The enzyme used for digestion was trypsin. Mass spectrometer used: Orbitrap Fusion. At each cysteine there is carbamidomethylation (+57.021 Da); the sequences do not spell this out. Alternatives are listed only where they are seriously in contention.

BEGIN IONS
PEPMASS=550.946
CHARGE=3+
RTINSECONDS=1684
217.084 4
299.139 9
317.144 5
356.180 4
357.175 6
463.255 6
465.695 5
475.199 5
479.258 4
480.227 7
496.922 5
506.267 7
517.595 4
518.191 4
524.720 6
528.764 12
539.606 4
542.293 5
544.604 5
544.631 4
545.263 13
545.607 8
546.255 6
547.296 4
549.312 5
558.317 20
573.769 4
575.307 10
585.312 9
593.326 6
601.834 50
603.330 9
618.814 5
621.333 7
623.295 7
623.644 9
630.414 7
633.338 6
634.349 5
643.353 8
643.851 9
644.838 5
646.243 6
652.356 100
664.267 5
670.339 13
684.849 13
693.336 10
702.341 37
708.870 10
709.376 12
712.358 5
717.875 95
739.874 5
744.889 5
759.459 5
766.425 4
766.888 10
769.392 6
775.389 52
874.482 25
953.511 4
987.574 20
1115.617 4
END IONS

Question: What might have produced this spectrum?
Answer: TDMTSQLDEKELLK, probability 0.99

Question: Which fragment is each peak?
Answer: y11^2 652.356 | y12^2 717.875 | y13^2 775.389 | y10^2 601.834 | y7 874.482 | y8 987.574 | y9^2 558.317 | precursor-NH3^3 545.263 | y12-H2O^2 13C 709.376 | y13-NH3^2 766.888 | y12-H2O^2 708.870 | y11-NH3^2 643.851 | y11-H2O^2 643.353 | y5 630.414 | y10-NH3^2 593.326 | b6-H2O 646.243 | QLD internal 357.175 | y9-H2O^2 549.312 | TSQ internal 317.144 | y6 759.459 | b6 664.267 | y9 1115.617 | b2 217.084 | b5-H2O 518.191

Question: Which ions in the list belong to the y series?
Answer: y5, y6, y7, y8, y9, y10, y11, y12 and y13.

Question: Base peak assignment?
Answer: The peak at m/z 652.356 belongs to y11^2, i.e. the last 11 residues (TSQLDEKELLK), charge 2+.